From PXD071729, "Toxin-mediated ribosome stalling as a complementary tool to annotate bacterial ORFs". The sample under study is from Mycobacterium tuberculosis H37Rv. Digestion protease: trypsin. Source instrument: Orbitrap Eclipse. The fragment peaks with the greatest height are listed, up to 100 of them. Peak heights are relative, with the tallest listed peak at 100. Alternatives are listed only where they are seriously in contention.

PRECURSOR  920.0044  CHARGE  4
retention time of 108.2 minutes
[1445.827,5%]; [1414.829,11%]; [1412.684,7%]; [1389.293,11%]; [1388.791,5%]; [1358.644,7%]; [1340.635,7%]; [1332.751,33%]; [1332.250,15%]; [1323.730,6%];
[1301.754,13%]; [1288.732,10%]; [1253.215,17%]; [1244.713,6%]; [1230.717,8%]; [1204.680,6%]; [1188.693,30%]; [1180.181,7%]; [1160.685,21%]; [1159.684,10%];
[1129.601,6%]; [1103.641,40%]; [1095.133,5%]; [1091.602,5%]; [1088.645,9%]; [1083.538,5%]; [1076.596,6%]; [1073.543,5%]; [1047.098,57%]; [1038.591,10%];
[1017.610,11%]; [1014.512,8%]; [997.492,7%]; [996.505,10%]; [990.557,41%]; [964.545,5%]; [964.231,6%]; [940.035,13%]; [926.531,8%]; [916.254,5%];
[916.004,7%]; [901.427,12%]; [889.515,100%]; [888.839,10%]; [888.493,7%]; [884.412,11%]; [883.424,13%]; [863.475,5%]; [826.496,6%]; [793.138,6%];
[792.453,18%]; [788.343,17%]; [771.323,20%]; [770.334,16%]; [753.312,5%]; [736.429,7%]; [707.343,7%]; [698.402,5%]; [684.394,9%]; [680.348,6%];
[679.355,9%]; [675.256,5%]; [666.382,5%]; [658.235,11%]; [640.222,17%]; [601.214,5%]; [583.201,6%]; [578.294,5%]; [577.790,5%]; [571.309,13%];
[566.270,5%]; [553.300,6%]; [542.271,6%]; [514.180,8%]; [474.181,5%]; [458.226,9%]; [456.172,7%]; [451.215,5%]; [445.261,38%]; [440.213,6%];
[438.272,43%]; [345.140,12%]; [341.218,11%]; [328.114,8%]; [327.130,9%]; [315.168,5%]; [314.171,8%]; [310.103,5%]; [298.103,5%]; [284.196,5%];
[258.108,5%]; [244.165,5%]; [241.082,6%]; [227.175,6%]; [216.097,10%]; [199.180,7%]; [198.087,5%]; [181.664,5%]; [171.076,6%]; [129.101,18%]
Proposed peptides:
#1 QSEEGSGIILSAEGLILTNNHVIAAAAKPPLGSPPPK - near certain, 99%
PTMs: none; Elemental formula: C163H270N44O52; Matched intensity: 71%; Taxon: Mycobacterium tuberculosis; Neutral mass: 3675.988 Da; Residues whose order the peaks leave open: Q1-S2, G5-G7, N19-I23, P29-S33, P36-K37
Marked peaks: [(244.17, "y2"), (341.22, "y3"), (438.27, "y4"), (889.52, "y9"), (445.26, "y9^2"), (1017.61, "y10"), (1088.65, "y11"), (1159.68, "y12"), (1230.72, "y13"), (1301.75, "y14"), (940.04, "y19^2"), (990.56, "y20^2"), (1047.10, "y21^2"), (698.40, "y21^3"), (1103.64, "y22^2"), (1188.69, "y24^2"), (1253.22, "y25^2"), (1288.73, "y26^2"), (1332.25, "y27^2"), (888.49, "y27^3"), (1388.79, "y28^2"), (216.10, "b2"), (345.14, "b3"), (474.18, "b4"), (675.26, "b7"), (788.34, "b8"), (901.43, "b9"), (1014.51, "b10"), (1358.64, "b14"), (129.10, "y1-H2O"), (1038.59, "y21-NH3^2"), (1095.13, "y22-NH3^2"), (1180.18, "y24-NH3^2"), (1323.73, "y27-NH3^2"), (198.09, "b2-H2O"), (327.13, "b3-H2O"), (328.11, "b3-NH3"), (456.17, "b4-H2O"), (514.18, "b5-NH3"), (601.21, "b6-NH3"), (658.24, "b7-NH3"), (770.33, "b8-H2O"), (771.32, "b8-NH3"), (883.42, "b9-H2O"), (996.51, "b10-H2O"), (997.49, "b10-NH3"), (1083.54, "b11-H2O"), (1340.64, "b14-H2O"), (1073.54, "b21-H2O^2"), (199.18, "internal II-CO"), (227.18, "internal II"), (258.11, "internal AEG"), (284.20, "internal GII"), (315.17, "internal GSGI"), (1332.75, "y27^2 M+1"), (1389.29, "y28^2 M+1")]